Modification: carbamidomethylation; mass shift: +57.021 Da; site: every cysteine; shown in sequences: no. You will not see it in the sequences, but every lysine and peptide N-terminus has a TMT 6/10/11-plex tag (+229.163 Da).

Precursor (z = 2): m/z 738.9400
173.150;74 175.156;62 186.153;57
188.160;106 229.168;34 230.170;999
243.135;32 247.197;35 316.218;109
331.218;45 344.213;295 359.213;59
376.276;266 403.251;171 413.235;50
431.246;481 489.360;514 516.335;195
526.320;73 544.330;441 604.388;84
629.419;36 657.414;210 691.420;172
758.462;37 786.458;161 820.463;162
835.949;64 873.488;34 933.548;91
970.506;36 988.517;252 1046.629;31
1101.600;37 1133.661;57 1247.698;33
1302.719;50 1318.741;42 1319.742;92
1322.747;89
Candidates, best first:
1. NSLIESDLK: near certain
Modified residues: only the fixed ones; Formula: C59[13C]8H115N13[15N]2O21; Monoisotopic mass: 1475.8601 Da; Error: +3.6 ppm; Share of listed intensity explained: 86%; Bond coverage: 8 of 8; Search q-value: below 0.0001; Source protein: Nebulin (Neb, A0A571BF58); Protein positions: 6367-6375; Precursor neutral mass: 1475.865 Da; Order not shown by the fragments: none
Ion assignments: 230.170 tag ion; 243.135 int(IE); 316.218 a1; 344.213 b1; 376.276 y1; 403.251 a2; 413.235 b2-H2O; 431.246 b2; 489.360 y2; 516.335 a3; 526.320 b3-H2O; 544.330 b3; 604.388 y3; 629.419 a4; 657.414 b4; 691.420 y4; 758.462 a5; 786.458 b5; 820.463 y5; 873.488 b6; 933.548 y6; 970.506 b7-H2O; 988.517 b7; 1046.629 y7; 1101.600 b8; 1133.661 y8

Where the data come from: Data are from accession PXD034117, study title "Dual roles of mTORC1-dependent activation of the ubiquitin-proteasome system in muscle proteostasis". The sample was prepared from Mus musculus. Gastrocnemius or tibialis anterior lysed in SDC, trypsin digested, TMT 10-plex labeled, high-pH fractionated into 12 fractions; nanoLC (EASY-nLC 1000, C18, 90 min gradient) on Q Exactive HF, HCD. Proteolysis: trypsin. Analysis was carried out on Q Exactive HF.